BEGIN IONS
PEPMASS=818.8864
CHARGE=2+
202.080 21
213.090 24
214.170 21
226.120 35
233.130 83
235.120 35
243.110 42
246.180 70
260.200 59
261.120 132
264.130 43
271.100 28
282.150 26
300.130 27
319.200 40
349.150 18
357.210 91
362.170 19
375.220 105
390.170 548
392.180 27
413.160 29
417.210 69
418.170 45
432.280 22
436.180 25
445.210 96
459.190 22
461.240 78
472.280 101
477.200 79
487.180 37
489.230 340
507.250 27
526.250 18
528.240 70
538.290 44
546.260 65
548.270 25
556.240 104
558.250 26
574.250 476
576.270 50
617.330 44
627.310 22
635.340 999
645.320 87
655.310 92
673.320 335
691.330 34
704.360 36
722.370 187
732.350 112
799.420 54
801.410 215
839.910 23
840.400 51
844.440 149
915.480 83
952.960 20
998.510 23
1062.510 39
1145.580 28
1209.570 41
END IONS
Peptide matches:
1. NAGGQFM[Oxidation]APAEDITAK | highly likely, 90%
PTMs: oxidation on M7
Chemical formula: C69H109N19O25S
Monoisotopic mass: 1635.7563 Da
Mass error: +1.2 ppm
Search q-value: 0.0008
Annotation: 243.110: b3, 300.130: b4, 319.200: y3, 432.280: y4, 844.440: y8, 915.480: y9, 998.510: y10-CH4SO, 1062.510: y10, 1145.580: y11-CH4SO, 1209.570: y11

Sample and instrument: The biological source of the sample is Rattus norvegicus. Proteins were digested with trypsin. MS/MS acquired on Q Exactive HF-X.